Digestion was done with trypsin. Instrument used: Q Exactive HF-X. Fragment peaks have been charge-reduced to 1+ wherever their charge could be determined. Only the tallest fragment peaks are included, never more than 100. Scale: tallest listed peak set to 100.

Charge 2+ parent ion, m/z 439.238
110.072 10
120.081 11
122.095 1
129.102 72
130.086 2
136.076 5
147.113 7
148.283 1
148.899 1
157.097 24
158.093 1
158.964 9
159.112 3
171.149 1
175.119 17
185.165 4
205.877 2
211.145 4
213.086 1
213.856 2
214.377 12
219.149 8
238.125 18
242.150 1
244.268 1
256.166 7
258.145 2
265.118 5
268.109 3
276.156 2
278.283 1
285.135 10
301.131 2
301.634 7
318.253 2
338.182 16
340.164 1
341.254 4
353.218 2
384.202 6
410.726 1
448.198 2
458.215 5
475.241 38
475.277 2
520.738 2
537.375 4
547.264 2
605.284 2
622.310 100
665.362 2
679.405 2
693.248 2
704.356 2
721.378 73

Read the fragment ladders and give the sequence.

The precursor ion (m/z 439.238, charge 2+) has a neutral mass of 876.461 Da.

y series, read from the C-terminus, beginning at water plus a proton (19.018):
y1 175.119: +156.101 = R
y2 338.182: +163.063 = Y
y3 475.241: +137.059 = H
y4 622.310: +147.069 = F
y5 721.378: +99.068 = V
Spacing between the final y ion and MH+: 156.09 = a gap that could be R, or G + V

With a proton (1.007) as the starting point, the b ladder from the N-terminus reads:
b? 157.097: +156.090 = a gap that could be R, or G + V
b? 256.166: +99.069 = V

That gives [gap 156.090]VFHYR; these steps do not settle the rest.

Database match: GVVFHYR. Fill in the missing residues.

GV weighs 156.090, for the gap of 156.090.
Its calculated mass is 876.461 Da, and the precursor gives 876.461.

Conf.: very high
Fragment ions:
  110.072 Imm-H
  120.081 Imm-F
  129.102 a2
  136.076 Imm-Y
  157.097 b2
  158.093 y1-NH3
  175.119 y1
  256.166 b3
  285.135 internal-FH
  301.131 internal-HY
  338.182 y2
  384.202 internal-VFH
  410.726 y6++
  448.198 internal-FHY
  458.215 y3-NH3
  475.241 y3
  547.264 internal-VFHY
  605.284 y4-NH3
  622.310 y4
  704.356 y5-NH3
  721.378 y5